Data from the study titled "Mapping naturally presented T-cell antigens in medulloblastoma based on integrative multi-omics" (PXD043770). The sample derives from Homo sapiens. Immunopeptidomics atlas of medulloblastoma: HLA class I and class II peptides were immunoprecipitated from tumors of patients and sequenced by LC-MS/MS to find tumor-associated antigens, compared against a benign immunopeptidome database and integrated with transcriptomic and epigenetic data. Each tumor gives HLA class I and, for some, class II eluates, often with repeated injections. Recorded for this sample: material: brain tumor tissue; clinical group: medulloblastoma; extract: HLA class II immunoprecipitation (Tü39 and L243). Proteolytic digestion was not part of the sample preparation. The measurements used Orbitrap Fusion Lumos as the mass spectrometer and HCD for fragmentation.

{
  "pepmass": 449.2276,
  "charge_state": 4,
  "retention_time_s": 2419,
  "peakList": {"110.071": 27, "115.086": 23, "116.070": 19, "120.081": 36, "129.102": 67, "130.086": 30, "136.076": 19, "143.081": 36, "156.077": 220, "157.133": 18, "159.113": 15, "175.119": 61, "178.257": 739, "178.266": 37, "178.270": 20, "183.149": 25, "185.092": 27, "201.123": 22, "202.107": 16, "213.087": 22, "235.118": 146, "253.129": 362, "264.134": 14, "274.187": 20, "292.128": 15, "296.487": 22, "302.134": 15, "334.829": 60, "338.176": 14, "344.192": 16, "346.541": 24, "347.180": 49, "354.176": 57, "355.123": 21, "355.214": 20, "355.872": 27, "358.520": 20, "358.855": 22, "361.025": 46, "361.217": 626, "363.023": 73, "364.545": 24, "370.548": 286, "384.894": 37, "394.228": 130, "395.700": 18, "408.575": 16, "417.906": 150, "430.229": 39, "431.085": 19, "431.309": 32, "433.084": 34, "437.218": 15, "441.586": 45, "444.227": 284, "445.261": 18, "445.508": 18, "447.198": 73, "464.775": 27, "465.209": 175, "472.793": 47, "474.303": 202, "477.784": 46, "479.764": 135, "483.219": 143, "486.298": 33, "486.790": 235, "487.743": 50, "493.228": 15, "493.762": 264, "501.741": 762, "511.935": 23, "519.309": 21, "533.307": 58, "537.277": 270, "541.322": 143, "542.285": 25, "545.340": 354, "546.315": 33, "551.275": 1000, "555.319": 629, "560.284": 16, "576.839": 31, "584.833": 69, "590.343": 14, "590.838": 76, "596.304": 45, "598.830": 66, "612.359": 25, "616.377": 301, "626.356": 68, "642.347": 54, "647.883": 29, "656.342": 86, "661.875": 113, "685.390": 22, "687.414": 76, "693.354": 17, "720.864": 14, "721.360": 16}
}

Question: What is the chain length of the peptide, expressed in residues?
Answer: Its length is 15 residues.

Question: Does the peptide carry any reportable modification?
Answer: No modification to report.

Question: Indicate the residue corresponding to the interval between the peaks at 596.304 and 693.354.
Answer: The gap amounts to 97.050; the matching residue is proline (P) at residue mass 97.053.

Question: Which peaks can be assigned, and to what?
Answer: imm H 110.07, imm Y 136.08, y1 156.08, a2 185.09, b2 213.09, y2-H2O 235.12, y2 253.13, b8+++ 334.83, y6-H2O++ 338.18, y6++ 347.18, y3 354.18, b7++ 437.22, y4-H2O 465.21, y4 483.22, b8-NH3++ 493.23, b8++ 501.74, b9++ 551.28, y5 596.30, b11++ 656.34, y6 693.35, b12++ 720.86, b12++ iso1 721.36

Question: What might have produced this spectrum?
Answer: DPANRRYEVPLETPH (prob. 0.99)
Apparently also in the isolation window: QLRVRFATHAAALSVR (4+), giving y1 175.12, y2 274.19, y3 361.22, y4 474.30, y5 545.34, y6 616.38, y7 687.41